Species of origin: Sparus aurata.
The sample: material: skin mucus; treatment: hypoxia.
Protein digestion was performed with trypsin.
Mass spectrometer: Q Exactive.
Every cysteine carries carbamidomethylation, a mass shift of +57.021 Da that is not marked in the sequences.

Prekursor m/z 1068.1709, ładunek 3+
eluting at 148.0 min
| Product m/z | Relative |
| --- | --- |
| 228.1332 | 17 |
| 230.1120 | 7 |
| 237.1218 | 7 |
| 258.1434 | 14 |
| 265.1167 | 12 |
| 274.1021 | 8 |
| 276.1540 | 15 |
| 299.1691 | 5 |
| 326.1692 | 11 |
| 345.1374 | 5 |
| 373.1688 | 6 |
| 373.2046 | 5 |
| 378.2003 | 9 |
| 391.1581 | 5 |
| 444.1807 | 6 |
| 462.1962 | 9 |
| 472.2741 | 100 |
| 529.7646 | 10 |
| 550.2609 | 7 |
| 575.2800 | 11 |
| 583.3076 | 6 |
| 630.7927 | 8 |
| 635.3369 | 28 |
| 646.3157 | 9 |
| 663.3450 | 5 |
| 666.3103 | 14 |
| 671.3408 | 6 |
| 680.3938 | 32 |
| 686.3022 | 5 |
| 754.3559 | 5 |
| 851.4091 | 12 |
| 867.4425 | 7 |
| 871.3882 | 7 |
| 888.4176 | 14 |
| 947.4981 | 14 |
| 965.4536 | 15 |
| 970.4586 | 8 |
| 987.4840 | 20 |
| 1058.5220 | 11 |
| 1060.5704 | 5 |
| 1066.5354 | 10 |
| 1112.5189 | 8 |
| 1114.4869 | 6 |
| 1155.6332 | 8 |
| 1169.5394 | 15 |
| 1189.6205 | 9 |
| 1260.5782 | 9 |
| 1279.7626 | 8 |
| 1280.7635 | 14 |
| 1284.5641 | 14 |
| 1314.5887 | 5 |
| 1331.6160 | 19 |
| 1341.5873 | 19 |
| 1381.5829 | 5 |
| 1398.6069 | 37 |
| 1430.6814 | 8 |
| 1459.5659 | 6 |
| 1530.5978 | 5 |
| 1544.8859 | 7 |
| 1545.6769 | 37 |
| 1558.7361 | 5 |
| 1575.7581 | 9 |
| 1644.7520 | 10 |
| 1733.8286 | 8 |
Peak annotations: [(276.1540, "y2+ +EK"), (472.2741, "y4+ +PV"), (635.3369, "y5+ +Y"), (851.4091, "y7+ +SE"), (965.4536, "y8+ +N"), (1112.5189, "y9+ +F"), (1169.5394, "y10+ +G"), (1284.5641, "y11+ +N(+0.98)"), (1341.5873, "y12+ +G"), (1398.6069, "y13+ +G"), (1545.6769, "y14+ +F"), (1644.7520, "y15+ +V"), (462.1962, "b5+"), (575.2800, "b6+ +I"), (646.3157, "b7+ +A"), (888.4176, "b9+ +NQ"), (987.4840, "b10+ +V"), (1058.5220, "b11+ +A"), (1260.5782, "b13+ +SD"), (1331.6160, "b14+ +A"), (1430.6814, "b15+ +V"), (1558.7361, "b16+ +Q"), (258.1434, "y2-H2O+"), (1381.5829, "y13-NH3+"), (444.1807, "b5-H2O+"), (871.3882, "b9-NH3+"), (970.4586, "b10-NH3+"), (228.1332, "QV internal"), (274.1021, "ASD internal"), (299.1691, "IAN internal"), (326.1692, "PVE internal"), (345.1374, "ASDA internal"), (373.1688, "VASD internal"), (391.1581, "FAGD internal")]
Peptide: AFAGDIANQVASDAVQVFGGN(+0.98)GFNSEYPVEK (99%)
Mods: deamidation on N21; Error: +0.6 ppm; Matched intensity: 67%; Bonds covered: 21 of 30; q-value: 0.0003; From protein: Medium-chain specific acyl-CoA dehydrogenase, mitochondrial (ACADM, A0A671WIF2); Position in protein: 380-410; Organism: Sparus aurata; Residues the ladder does not order: A1-D5, N8-Q9, S12-D13, S25-E26, P28-V29, E30-K31